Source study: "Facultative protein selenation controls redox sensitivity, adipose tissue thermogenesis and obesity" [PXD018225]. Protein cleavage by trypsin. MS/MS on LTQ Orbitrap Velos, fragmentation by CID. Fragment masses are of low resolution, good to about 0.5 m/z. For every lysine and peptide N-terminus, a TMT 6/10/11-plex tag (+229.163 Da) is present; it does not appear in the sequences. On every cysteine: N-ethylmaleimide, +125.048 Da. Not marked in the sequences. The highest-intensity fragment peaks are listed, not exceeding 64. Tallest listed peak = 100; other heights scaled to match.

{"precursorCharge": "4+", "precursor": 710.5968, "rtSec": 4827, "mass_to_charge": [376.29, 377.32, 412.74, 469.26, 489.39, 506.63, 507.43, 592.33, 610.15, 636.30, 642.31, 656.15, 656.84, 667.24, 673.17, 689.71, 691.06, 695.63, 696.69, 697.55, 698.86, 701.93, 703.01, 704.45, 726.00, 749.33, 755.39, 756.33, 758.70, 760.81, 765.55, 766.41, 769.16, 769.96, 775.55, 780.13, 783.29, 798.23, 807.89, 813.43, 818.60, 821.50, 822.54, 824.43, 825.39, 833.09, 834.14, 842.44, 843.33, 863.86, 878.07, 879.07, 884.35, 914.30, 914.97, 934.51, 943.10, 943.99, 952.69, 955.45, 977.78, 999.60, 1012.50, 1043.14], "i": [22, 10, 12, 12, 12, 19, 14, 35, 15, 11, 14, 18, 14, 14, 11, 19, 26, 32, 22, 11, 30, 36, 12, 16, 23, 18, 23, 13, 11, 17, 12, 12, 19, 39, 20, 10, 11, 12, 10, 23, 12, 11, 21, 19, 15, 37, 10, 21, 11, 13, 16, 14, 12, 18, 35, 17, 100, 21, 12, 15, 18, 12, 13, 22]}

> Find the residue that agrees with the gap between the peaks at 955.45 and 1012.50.
The gap amounts to 57.05; the matching residue is glycine (G) at residue mass 57.02.

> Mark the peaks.
636.30 is y5, 726.00 is y12^2, 775.55 is y13^2 +V, 833.09 is y14^2 +D, 914.30 is y15^2 +Y, 943.10 is y16^2 +G, 999.60 is y17^2 +L, 1043.14 is y18^2 +S, 642.31 is b3 +ACL, 755.39 is b4 +I, 842.44 is b5 +S, 955.45 is b6 +L, 1012.50 is b7 +G, 952.69 is b14^2, 695.63 is y18^3 or b10^2, 756.33 is b4+i, 843.33 is b5+i

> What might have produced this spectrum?
ACLISLGYDVENDRQGDAEFNR
Posterior probability: 0.99
Also possible: none close

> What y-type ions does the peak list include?
y5, y12, y13, y14, y15, y16, y17 and y18.

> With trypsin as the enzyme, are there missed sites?
The enzyme failed to cut after R14, giving a count of 1.